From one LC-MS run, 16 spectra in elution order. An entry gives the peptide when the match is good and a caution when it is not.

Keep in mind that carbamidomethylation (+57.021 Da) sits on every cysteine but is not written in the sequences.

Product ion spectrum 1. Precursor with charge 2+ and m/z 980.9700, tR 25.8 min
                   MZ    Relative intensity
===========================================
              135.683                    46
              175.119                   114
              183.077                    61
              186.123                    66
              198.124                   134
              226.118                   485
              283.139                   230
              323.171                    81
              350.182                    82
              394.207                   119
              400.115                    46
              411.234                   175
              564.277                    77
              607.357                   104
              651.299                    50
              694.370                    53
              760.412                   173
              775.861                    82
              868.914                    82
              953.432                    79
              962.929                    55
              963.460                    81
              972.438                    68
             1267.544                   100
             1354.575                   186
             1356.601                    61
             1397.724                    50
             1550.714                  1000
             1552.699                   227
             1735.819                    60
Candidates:
  (+26)-AQGKPVSGQESSQSPYER (85%)
Order taken from the database: A1-Q2, P5-V6, G8-E10, S11-Q13, P15-E17
What each peak is:
175.119,y1
564.277,y4
651.299,y5
953.432,y8
1267.544,y11
1354.575,y12
1550.714,y14
775.861,y14^2
1735.819,y16
226.118,b2
283.139,b3
411.234,b4
607.357,b6
394.207,b4-NH3
198.124,a2
186.123,int. GK

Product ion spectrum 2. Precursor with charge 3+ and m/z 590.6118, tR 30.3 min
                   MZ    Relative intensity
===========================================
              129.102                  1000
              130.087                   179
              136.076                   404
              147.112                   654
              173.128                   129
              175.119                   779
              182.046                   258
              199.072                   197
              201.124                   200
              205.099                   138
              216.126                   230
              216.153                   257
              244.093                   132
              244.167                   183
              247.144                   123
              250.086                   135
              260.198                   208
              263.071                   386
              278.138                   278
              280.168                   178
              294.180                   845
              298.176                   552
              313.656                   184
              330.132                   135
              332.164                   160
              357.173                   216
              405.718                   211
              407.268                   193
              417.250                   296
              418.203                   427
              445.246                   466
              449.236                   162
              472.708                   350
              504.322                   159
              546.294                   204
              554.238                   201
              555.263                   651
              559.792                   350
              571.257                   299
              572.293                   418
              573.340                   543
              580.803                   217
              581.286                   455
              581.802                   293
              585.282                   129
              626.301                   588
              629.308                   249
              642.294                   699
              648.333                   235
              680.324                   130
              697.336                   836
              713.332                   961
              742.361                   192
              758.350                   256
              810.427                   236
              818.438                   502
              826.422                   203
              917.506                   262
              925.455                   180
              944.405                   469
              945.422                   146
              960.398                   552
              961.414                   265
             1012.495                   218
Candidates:
  KH(ox)EAFESDLAAHQDR (70%)
What each peak is:
175.119,y1
418.203,y3
555.263,y4
278.138,y4^2
626.301,y5
313.656,y5^2
697.336,y6
810.427,y7
405.718,y7^2
925.455,y8
1012.495,y9
571.257,y10^2
680.324,y12^2
629.308,b5
758.350,b6
960.398,b8

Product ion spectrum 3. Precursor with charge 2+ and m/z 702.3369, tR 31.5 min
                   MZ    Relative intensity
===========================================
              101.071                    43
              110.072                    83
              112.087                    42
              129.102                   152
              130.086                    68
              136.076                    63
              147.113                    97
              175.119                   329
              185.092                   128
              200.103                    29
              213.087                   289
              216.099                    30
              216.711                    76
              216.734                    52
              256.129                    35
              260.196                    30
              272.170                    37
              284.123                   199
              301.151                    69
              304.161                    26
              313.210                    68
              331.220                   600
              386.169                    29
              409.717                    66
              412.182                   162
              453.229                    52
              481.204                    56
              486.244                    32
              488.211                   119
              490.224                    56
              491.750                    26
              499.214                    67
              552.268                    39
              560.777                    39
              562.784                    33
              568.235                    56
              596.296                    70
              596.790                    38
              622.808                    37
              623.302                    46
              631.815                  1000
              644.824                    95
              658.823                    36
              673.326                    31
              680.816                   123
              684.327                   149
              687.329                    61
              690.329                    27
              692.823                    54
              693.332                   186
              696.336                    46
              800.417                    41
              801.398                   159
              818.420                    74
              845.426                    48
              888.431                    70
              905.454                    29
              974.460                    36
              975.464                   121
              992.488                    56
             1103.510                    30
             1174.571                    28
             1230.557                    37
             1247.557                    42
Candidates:
  (+26)-DAAQSSPAFGDRR (90%)
Order taken from the database: P7-D11
What each peak is:
175.119,y1
331.220,y2
818.420,y7
409.717,y7^2
905.454,y8
453.229,y8^2
992.488,y9
560.777,y10^2
596.296,y11^2
631.815,y12^2
213.087,b2
284.123,b3
412.182,b4
499.214,b5
313.210,y2-H2O
486.244,y4-NH3
800.417,y7-H2O
801.398,y7-NH3
888.431,y8-NH3
975.464,y9-NH3
1103.510,y10-NH3
552.268,y10-NH3^2
622.808,y12-H2O^2
623.302,y12-NH3^2
481.204,b5-H2O
568.235,b6-H2O
185.092,a2
256.129,a3
693.332,precursor-H2O^2
200.103,int. AQ
216.099,int. QS
488.211,int. PAFGD
101.071,imm Q
112.087,imm R-NH3

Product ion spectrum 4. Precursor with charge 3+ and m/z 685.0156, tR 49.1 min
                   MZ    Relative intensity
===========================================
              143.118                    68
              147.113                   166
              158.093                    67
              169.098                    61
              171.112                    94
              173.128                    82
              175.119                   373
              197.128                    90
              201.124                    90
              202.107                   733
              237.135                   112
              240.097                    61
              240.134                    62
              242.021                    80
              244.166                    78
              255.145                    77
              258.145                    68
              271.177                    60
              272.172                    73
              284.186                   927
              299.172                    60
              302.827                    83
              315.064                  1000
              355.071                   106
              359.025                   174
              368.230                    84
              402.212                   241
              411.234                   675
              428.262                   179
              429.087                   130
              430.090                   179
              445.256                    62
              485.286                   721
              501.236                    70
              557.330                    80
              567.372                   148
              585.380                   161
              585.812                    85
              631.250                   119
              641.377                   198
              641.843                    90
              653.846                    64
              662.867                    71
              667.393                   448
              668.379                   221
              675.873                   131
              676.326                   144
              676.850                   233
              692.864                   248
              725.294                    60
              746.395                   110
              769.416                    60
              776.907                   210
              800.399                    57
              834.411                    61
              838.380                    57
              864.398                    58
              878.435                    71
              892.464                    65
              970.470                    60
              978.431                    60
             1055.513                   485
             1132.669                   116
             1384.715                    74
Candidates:
  LGQSDPAPLQH(ox)QVDIYQK (30%)
  LGQSDPAP(ox)LQHQVDIYQK (5%)
These differ only in where the modification sits.
What each peak is for the first candidate:
147.113,y1
1384.715,y11
692.864,y11^2
776.907,y13^2
834.411,y14^2
970.470,y17^2
171.112,b2
299.172,b3
501.236,b5
258.145,y2-NH3
143.118,a2
271.177,a3

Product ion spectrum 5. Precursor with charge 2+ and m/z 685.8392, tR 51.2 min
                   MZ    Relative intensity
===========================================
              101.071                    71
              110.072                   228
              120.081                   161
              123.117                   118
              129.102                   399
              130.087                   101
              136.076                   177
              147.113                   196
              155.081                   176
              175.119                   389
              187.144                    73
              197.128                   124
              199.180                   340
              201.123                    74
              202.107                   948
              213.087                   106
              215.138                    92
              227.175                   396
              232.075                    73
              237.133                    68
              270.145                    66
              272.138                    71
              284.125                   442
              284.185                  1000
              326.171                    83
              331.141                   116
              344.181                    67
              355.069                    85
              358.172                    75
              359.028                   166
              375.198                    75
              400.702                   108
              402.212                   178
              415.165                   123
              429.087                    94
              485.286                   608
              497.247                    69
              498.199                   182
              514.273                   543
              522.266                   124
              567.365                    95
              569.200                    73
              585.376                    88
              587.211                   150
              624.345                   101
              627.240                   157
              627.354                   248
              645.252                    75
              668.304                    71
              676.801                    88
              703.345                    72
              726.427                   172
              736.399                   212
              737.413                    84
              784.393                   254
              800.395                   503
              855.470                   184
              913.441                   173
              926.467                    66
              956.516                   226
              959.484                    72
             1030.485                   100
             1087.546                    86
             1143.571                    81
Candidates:
  (+26)-AGEMTEVLPNQR (90%)
Order taken from the database: A1-G2, P9-Q11
What each peak is:
175.119,y1
514.273,y4
627.354,y5
726.427,y6
855.470,y7
956.516,y8
1087.546,y9
155.081,b2
284.125,b3
415.165,b4
645.252,b6
497.247,y4-NH3
498.199,b5-H2O
627.240,b6-H2O
101.071,imm Q

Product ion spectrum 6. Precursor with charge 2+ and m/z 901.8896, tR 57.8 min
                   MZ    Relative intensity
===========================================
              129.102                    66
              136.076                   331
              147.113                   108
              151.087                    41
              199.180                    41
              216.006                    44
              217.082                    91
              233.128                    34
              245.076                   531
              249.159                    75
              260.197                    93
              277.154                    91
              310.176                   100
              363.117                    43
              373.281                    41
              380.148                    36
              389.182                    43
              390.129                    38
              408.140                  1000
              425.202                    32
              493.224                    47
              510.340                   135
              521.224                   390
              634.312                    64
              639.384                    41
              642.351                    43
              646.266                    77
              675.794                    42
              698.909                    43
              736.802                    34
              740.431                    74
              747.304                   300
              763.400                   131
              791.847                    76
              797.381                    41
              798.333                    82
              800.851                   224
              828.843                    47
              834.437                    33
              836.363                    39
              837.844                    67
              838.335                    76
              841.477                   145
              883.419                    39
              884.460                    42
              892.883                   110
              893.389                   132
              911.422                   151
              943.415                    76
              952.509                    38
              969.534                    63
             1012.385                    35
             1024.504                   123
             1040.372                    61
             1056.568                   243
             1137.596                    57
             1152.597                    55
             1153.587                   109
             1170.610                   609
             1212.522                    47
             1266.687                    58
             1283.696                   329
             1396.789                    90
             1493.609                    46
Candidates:
  MAPYQGPDAAPGALDYK with a calcium ion in place of two protons (+37.947 Da); the site is not settled (75%)
What each peak is:
147.113,y1
310.176,y2
425.202,y3
763.400,y7
834.437,y8
1212.522,y12
800.851,y15^2
836.363,y16^2
1040.372,b10
1493.609,b15
129.102,y1-H2O
791.847,y15-H2O^2
1012.385,a10
892.883,precursor-H2O^2
389.182,int. PYQ
136.076,imm Y
893.389,precursor-H2O^2 isotope

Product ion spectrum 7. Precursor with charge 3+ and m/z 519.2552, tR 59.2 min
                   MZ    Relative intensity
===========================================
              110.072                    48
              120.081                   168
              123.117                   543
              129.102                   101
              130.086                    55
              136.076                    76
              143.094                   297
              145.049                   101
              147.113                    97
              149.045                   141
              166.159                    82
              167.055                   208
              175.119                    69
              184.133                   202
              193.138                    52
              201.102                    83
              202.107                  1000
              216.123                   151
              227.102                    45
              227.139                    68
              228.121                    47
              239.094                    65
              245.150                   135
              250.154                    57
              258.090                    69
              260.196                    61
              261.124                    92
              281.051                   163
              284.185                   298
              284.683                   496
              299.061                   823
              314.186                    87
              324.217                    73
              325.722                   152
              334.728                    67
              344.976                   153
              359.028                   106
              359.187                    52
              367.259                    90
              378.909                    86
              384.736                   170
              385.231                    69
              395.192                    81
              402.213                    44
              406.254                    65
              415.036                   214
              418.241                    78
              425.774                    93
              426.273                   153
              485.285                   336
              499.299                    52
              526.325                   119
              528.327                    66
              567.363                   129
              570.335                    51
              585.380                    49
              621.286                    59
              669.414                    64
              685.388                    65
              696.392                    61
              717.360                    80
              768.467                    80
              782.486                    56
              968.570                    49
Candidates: unassigned

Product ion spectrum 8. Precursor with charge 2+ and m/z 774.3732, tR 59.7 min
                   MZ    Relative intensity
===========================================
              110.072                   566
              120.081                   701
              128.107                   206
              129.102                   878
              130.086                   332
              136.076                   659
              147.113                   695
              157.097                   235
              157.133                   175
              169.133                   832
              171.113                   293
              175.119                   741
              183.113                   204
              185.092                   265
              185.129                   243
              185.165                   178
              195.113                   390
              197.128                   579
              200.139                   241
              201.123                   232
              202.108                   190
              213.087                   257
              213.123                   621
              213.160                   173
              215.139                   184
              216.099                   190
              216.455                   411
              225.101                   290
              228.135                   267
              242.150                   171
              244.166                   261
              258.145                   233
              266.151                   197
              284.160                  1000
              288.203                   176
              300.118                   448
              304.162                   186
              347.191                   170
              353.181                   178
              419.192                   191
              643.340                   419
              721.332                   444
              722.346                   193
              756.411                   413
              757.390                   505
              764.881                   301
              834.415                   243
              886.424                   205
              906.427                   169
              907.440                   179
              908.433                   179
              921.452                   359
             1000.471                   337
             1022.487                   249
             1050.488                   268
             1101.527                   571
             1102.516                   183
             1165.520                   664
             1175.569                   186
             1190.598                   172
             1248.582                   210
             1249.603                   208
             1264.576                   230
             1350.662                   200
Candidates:
  (ac)-LGAVDESLSEETQK (70%)
What each peak is:
147.113,y1
721.332,y6
834.415,y7
921.452,y8
1050.488,y9
1165.520,y10
1264.576,y11
213.123,b2
284.160,b3
129.102,y1-H2O
130.086,y1-NH3
258.145,y2-NH3
195.113,b2-H2O
266.151,b3-H2O
128.107,a1
185.129,a2
228.135,int. GAV

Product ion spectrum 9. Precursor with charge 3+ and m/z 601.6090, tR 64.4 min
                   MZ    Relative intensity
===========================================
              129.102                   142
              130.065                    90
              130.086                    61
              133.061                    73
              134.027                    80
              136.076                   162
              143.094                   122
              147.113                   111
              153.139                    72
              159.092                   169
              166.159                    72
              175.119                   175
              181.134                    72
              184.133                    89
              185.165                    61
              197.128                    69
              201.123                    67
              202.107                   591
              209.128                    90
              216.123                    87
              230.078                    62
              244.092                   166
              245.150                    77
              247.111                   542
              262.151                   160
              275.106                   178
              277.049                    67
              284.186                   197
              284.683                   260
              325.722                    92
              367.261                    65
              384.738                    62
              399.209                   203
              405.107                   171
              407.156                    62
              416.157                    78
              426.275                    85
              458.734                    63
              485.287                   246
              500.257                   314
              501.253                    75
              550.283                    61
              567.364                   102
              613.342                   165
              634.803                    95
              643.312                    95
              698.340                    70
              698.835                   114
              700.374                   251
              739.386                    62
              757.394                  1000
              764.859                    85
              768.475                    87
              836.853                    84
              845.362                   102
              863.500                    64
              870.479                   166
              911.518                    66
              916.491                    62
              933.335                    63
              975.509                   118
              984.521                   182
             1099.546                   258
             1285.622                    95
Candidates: unassigned

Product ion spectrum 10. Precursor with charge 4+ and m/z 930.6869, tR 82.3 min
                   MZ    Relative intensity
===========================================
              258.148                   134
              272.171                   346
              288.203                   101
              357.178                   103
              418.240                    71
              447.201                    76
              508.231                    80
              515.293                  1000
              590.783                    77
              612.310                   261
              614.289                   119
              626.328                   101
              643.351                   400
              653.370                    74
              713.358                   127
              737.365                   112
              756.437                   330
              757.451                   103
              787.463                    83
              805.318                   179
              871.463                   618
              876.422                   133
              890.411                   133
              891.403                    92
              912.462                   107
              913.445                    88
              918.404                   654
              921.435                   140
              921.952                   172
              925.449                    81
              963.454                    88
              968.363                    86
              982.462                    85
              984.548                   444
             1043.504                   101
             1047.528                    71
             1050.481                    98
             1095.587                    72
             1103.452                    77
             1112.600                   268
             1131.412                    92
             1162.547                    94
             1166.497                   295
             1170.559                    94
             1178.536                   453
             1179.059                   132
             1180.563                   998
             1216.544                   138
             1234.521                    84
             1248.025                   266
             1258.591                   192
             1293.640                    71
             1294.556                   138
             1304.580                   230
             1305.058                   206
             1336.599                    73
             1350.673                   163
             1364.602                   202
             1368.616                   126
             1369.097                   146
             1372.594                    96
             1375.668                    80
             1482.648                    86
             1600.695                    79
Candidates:
  HGNPNS(fo)EGLPYWPVMDHDEQYLQLDIQPSVGR (30%)
What each peak is:
418.240,y4
515.293,y5
258.148,y5^2
643.351,y6
756.437,y7
871.463,y8
984.548,y9
1112.600,y10
1170.559,y20^2
1166.497,b20^2
1248.025,b21^2
1304.580,b22^2
1482.648,b25^2
626.328,y6-NH3
1095.587,y10-NH3
357.178,int. QLD
447.201,int. PYW

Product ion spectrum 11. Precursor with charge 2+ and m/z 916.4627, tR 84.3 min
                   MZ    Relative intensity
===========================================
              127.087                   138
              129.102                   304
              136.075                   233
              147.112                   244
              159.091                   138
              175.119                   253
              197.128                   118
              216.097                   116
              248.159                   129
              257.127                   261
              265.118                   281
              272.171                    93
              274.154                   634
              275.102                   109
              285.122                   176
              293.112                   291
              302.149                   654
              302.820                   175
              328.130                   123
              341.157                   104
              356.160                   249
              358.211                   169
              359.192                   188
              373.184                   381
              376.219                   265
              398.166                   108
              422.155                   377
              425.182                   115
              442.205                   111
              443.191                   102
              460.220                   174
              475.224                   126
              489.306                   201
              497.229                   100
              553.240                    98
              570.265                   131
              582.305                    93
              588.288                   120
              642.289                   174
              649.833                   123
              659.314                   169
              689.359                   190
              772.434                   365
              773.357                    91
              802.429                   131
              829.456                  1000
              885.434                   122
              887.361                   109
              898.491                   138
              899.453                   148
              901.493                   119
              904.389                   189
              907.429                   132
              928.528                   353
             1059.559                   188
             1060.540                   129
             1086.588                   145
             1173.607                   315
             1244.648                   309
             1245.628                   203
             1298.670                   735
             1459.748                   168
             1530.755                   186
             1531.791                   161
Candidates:
  (+26)-QFASQANMVGPWIQTK (85%)
Order taken from the database: Q1-F2, P11-W12
What each peak is:
147.112,y1
248.159,y2
376.219,y3
489.306,y4
772.434,y6
829.456,y7
928.528,y8
1059.559,y9
1173.607,y10
1244.648,y11
1459.748,y13
1530.755,y14
302.149,b2
373.184,b3
460.220,b4
588.288,b5
659.314,b6
773.357,b7
904.389,b8
129.102,y1-H2O
358.211,y3-H2O
359.192,y3-NH3
285.122,b2-NH3
356.160,b3-NH3
442.205,b4-H2O
443.191,b4-NH3
570.265,b5-H2O
642.289,b6-NH3
887.361,b8-NH3
127.087,a1
274.154,a2
216.097,int. SQ
159.091,imm W

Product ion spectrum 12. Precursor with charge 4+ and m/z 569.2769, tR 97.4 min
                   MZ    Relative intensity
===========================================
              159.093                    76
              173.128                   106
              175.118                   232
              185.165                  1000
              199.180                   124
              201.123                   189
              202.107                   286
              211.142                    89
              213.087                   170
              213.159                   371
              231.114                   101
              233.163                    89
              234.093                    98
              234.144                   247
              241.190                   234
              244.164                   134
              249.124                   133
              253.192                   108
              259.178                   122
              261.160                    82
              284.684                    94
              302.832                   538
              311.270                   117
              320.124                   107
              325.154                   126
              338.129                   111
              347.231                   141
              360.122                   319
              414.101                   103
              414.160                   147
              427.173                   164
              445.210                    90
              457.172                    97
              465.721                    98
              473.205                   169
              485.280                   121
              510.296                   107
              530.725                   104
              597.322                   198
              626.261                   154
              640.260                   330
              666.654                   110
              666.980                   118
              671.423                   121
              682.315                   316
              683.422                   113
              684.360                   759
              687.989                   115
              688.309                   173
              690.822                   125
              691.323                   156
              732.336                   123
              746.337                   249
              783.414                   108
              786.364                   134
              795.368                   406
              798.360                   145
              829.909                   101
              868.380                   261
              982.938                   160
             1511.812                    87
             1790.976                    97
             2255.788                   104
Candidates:
  LVPDM(ox)IPEVVSEQVSSYLSK with a calcium ion in place of two protons (+37.947 Da); the site is not settled (85%)
What each peak is:
234.144,y2
347.231,y3
510.296,y4
597.322,y5
684.360,y6
783.414,y7
682.315,y12^2
795.368,y14^2
982.938,y17^2
213.159,b2
530.725,y9-H2O^2
786.364,y14-H2O^2
185.165,a2
360.122,int. PDM(ox)
473.205,int. PDM(ox)I

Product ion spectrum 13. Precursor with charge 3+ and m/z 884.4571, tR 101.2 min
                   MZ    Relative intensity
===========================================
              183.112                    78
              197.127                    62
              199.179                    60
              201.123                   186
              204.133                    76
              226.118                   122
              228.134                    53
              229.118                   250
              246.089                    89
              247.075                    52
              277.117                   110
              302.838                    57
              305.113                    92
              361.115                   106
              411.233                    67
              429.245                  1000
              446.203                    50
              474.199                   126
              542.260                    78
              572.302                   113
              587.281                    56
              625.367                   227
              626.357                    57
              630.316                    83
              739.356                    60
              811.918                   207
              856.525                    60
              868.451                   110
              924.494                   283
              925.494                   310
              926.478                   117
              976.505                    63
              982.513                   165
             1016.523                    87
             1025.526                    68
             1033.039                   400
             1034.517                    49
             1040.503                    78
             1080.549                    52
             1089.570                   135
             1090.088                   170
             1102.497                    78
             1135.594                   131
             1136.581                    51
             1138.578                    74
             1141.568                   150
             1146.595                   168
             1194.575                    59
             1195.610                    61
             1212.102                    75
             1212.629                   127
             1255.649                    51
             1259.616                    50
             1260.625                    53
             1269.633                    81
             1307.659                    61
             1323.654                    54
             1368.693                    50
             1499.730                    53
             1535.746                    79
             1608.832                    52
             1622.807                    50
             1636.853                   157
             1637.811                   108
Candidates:
  IDMNLTDLLGELQRDPW(ox)PVPQGK (65%)
  IDMNLTDLLGELQRDP(ox)WPVPQGK (10%)
These differ only in where the modification sits.
What each peak is for the first candidate:
204.133,y2
429.245,y4
625.367,y6
924.494,y8
1195.610,y10
1323.654,y11
1622.807,y14
811.918,y14^2
868.451,y15^2
982.513,y17^2
1033.039,y18^2
1089.570,y19^2
1146.595,y20^2
1212.102,y21^2
1269.633,y22^2
229.118,b2
474.199,b4
587.281,b5
411.233,y4-H2O
1080.549,y19-H2O^2
1260.625,y22-H2O^2
201.123,a2
446.203,a4
197.127,int. PV
226.118,int. PQ
228.134,int. NL
246.089,int. MN
247.075,int. DM
361.115,int. DMN
925.494,y8 isotope

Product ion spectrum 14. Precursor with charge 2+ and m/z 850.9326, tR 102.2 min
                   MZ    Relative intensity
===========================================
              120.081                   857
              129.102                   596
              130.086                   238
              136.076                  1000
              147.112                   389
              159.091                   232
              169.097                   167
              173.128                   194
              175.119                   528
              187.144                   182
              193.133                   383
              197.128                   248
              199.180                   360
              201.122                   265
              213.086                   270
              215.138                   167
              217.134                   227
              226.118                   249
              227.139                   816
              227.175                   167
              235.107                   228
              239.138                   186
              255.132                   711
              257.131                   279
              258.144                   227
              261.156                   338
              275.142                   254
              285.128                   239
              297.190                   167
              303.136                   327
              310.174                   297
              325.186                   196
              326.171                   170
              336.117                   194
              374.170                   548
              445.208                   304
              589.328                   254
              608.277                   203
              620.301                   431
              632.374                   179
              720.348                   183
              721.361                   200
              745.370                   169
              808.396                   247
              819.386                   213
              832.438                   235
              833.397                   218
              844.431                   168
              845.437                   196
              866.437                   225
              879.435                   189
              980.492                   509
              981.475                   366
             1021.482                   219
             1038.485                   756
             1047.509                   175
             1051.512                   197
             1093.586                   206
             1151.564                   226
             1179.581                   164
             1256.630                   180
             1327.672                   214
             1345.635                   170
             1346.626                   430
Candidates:
  (ac)-M(ox)LAAYLYEVSQLKN (85%)
Order taken from the database: M1-L2, Y7-V9, S10-L12, K13-N14
What each peak is:
261.156,y2
589.328,y5
980.492,y8
1093.586,y9
1256.630,y10
1327.672,y11
303.136,b2
374.170,b3
445.208,b4
608.277,b5
721.361,b6
620.301,y10-NH3^2
239.138,b2-CH4SO
285.128,b2-H2O
310.174,b3-CH4SO
275.142,a2
136.076,imm Y

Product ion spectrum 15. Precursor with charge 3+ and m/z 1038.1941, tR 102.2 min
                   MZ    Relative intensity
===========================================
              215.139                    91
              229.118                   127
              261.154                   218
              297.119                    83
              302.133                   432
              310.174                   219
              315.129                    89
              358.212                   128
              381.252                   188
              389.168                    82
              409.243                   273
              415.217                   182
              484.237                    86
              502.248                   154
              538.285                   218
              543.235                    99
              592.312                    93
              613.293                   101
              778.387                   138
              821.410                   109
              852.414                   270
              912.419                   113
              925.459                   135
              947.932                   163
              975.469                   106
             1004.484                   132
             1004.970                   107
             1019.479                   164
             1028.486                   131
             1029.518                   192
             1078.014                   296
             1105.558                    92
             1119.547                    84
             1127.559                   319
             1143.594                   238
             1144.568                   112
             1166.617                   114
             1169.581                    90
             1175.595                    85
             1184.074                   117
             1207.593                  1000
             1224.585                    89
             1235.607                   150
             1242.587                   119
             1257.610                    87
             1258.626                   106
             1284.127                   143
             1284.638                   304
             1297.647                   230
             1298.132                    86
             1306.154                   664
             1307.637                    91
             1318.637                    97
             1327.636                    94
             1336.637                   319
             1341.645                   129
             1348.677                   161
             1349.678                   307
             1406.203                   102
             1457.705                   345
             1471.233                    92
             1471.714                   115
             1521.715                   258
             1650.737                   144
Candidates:
  TAELSPFIVFIAPTDQGTQTEALQQLQK, carrying a calcium ion in place of two protons (+37.947 Da) at an undetermined site (40%)
What each peak is:
1224.585,y10
912.419,y16^2
947.932,y17^2
1004.484,y18^2
1078.014,y19^2
1127.559,y20^2
1184.074,y21^2
1257.610,y22^2
1306.154,y23^2
1349.678,y24^2
1406.203,y25^2
302.133,b3
415.217,b4
502.248,b5
1307.637,y11-H2O
1175.595,y21-NH3^2
1297.647,y23-NH3^2
484.237,b5-H2O
358.212,int. PFI

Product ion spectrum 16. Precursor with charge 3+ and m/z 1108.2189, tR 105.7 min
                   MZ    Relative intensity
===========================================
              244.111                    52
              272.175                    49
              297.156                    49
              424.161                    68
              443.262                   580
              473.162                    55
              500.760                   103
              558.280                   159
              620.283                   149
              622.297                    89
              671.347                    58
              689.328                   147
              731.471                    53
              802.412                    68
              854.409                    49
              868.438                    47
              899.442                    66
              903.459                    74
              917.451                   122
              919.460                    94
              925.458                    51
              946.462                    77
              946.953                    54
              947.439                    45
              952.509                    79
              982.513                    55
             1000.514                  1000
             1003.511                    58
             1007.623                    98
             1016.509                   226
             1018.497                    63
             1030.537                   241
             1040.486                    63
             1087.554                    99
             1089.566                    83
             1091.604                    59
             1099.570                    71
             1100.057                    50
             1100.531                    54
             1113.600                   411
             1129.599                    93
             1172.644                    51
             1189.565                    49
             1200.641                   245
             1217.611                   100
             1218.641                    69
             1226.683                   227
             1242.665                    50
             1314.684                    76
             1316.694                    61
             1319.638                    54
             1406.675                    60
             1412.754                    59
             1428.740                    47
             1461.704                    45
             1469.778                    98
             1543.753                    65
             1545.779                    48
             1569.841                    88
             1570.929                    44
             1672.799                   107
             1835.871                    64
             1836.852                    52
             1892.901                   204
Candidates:
  (+26)-DFH(ox)PVPSIIGINNDEYGWILPTIMDPAQK (35%)
What each peak is:
443.262,y4
558.280,y5
689.328,y6
802.412,y7
903.459,y8
1000.514,y9
500.760,y9^2
1113.600,y10
1226.683,y11
1412.754,y12
1469.778,y13
1218.641,b11
982.513,y9-H2O
1100.531,y19-H2O^2
424.161,b3-H2O
620.283,b5-H2O
917.451,b8-H2O
1030.537,b9-H2O
1087.554,b10-H2O
1200.641,b11-H2O
1314.684,b12-H2O
1428.740,b13-H2O
1543.753,b14-H2O
1672.799,b15-H2O
1835.871,b16-H2O
1836.852,b16-NH3
1892.901,b17-H2O
946.953,b17-H2O^2
947.439,b17-NH3^2
1040.486,b18-NH3^2
297.156,int. PAQ
473.162,int. NNDE

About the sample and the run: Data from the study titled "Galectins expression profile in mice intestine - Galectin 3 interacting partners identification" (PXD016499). The material is from Mus musculus. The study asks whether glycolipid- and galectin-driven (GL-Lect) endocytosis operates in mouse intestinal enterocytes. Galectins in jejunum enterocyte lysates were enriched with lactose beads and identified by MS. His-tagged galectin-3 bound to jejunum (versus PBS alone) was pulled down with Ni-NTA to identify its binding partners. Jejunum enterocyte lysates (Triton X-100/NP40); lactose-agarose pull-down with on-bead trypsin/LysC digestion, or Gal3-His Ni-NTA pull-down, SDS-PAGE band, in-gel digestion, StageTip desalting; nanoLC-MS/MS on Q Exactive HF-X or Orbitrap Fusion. Experimental condition: strain: C57BL/6; material: jejunum enterocytes. The protease here was trypsin. These are HCD spectra.